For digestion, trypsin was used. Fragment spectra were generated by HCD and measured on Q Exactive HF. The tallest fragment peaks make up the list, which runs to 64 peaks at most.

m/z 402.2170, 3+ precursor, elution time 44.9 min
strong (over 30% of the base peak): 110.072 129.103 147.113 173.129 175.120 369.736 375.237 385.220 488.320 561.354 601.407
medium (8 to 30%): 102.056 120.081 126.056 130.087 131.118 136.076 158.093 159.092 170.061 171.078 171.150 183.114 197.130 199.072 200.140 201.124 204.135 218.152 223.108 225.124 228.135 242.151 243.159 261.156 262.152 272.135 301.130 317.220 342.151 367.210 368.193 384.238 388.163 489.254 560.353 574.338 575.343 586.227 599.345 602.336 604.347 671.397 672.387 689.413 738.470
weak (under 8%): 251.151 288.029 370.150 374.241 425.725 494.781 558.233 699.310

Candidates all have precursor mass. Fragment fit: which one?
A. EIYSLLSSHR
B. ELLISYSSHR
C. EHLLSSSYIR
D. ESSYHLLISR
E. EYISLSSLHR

D, sequence ESSYHLLISR.

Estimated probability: 0.99
Fragment assignments: 175.120 -> y1 | 262.152 -> y2 | 375.237 -> y3 | 488.320 -> y4 | 601.407 -> y5 | 738.470 -> y6 | 369.736 -> y6++ | 494.781 -> y8++ | 158.093 -> y1-NH3 | 199.072 -> b2-H2O | 586.227 -> b5-H2O | 699.310 -> b6-H2O | 102.056 -> a1 | 370.150 -> int SYH-H2O | 388.163 -> int SYH | 110.072 -> H immonium | 136.076 -> Y immonium